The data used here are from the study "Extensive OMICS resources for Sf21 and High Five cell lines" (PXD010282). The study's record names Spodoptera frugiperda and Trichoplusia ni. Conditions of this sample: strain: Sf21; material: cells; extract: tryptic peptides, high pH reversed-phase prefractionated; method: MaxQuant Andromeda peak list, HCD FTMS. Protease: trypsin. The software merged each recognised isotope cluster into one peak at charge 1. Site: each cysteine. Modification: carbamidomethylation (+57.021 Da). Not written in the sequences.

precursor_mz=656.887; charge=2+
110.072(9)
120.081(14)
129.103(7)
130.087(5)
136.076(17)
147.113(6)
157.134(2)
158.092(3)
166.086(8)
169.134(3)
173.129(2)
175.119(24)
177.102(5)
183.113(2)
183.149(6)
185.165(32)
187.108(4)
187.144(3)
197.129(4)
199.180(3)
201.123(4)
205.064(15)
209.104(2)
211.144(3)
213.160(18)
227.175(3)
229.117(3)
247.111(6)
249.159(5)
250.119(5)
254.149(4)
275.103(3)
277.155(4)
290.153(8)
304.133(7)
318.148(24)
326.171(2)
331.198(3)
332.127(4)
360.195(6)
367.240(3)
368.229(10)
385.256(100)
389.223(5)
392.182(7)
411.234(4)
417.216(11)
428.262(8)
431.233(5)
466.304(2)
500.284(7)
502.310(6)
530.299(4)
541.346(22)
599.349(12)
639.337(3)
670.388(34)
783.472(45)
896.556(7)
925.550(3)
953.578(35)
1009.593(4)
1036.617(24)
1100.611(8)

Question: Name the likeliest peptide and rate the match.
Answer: IVM[Oxidation]GLLAVDPLR, near certain

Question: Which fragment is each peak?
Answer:
158.092: y1-17
175.119: y1
183.149: int. PL-28
185.165: a2
199.180: int. LL-28
205.064: int. M[Oxidation]G
211.144: int. PL
213.160: b2
227.175: int. LL
247.111: int. VM[Oxidation]
304.133: int. VM[Oxidation]G
318.148: int. M[Oxidation]GL
326.171: int. DPL
360.195: b3
368.229: y3-17
385.256: y3
389.223: a4
417.216: b4
431.233: int. M[Oxidation]GLL
466.304: b5-64
500.284: y4
530.299: b5
599.349: y5
670.388: y6
783.472: y7
896.556: y8
953.578: y9
1036.617: y10-64
1100.611: y10

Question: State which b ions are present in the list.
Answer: b2, b3, b4 and b5.

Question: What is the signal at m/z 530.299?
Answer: Ion b5 is the peak at m/z 530.299: the first 5 residues (IVMGL), charge 1+.